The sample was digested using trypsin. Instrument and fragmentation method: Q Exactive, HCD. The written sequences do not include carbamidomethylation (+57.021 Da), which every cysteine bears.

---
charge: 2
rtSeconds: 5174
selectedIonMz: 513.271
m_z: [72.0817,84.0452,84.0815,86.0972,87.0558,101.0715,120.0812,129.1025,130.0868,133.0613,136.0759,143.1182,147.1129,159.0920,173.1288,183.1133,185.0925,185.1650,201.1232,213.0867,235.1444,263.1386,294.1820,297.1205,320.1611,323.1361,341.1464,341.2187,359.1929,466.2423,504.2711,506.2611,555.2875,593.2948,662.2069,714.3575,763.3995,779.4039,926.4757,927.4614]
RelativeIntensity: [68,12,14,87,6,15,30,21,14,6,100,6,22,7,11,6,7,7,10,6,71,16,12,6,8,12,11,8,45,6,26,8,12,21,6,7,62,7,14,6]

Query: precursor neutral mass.
Result 1024.527 Da; calc: (m/z − 1.00728) × 2.

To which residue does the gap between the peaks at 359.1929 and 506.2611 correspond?
They sit 147.0682 apart, and that matches phenylalanine (F) (residue mass 147.0684).

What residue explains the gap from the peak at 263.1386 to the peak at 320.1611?
Gap: 57.0225 | Match: glycine (G) | Residue mass: 57.0215

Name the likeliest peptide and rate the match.
VYGISFPDK
Estimated probability: 0.99

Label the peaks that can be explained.
y1+ (147.1129) | y3+ (359.1929) | y4+ (506.2611) | y5+ (593.2948) | y7+ (763.3995) | b2+ (263.1386) | b3+ (320.1611) | y1-H2O+ (129.1025) | y1-NH3+ (130.0868) | a2+ (235.1444) | int(IS-CO) (173.1288) | int(IS-H2O) (183.1133) | int(PD-CO) (185.0925) | int(IS) (201.1232) | int(PD) (213.0867) | immonium V (72.0817) | immonium K-NH3 (84.0815) | immonium L/I (86.0972) | immonium F (120.0812) | immonium Y (136.0759)

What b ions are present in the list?
b2 and b3.

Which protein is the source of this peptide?
Threonine--tRNA ligase, cytoplasmic (THS1, P04801), residues 304 to 312.

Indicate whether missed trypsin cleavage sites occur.
No missed sites.

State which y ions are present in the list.
y1, y3, y4, y5 and y7.